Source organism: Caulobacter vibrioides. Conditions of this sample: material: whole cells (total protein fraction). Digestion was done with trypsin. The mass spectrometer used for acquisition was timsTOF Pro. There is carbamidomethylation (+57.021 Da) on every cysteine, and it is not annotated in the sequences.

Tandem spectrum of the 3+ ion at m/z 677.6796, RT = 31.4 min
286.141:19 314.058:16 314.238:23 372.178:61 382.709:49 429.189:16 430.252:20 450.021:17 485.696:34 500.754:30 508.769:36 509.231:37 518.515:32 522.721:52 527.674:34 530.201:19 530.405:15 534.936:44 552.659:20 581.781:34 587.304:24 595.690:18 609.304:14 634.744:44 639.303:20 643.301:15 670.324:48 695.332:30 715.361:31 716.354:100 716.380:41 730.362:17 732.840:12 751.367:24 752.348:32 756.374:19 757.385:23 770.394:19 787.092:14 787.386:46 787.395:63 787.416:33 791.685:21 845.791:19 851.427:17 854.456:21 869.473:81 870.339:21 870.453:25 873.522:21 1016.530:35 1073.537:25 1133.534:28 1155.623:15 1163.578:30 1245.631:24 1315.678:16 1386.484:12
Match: EELGDVILFDIAEGTPQGK [good]
Modified residues: none | Calculated mass: 2030.0208 Da | Bonds covered: 8 of 18 | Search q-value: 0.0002 | Measured neutral mass: 2030.017 Da | Residues whose order the peaks leave open: E1-L3, G4-V6, D10-I11, G14-K19
Ions assigned: 587.304 y6; 716.354 y7 +E; 787.395 y8 +A; 581.781 y11++ +FDI; 372.178 b3 +EEL; 643.301 b6 +GDV; 756.374 b7 +I; 869.473 b8 +L; 1016.530 b9 +F; 1315.678 b12 +DIA; 286.141 int LGD